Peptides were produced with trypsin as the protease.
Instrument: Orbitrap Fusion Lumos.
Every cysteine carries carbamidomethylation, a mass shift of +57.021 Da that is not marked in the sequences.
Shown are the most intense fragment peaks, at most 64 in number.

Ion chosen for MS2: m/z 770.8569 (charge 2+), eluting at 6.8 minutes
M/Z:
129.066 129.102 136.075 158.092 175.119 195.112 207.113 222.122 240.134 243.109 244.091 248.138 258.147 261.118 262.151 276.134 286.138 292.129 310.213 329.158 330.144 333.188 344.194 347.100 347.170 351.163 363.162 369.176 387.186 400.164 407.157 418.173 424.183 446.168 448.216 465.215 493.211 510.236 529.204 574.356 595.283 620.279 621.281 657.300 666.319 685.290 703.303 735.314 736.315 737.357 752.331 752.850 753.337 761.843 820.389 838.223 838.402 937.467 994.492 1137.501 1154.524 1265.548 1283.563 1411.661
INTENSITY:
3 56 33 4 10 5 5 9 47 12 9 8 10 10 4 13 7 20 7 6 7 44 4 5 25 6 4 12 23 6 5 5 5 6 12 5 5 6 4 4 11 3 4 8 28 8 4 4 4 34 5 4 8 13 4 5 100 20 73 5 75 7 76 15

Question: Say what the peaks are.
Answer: y1 = 175.119 | y2 = 262.151 | y3 = 333.188 | y4 = 448.216 | y5 = 595.283 | y6 = 666.319 | y7 = 737.357 | y8 = 838.402 | y9 = 937.467 | y10 = 994.492 | y11 = 1154.524 | y12 = 1283.563 | y13 = 1411.661 | b2 = 258.147 | b3 = 387.186 | b6 = 703.303 | y1-NH3 = 158.092 | y8-H2O = 820.389 | y11-NH3 = 1137.501 | y12-H2O = 1265.548 | b2-H2O = 240.134 | b4-H2O = 529.204 | b6-H2O = 685.290 | precursor-H2O++ = 761.843 | internal-ECG = 347.100 | internal-KEC-H2O = 400.164 | internal-KEC = 418.173 | internal-ECGV = 446.168

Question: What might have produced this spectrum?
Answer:
#1 EKECGVTAAFDASR, 99%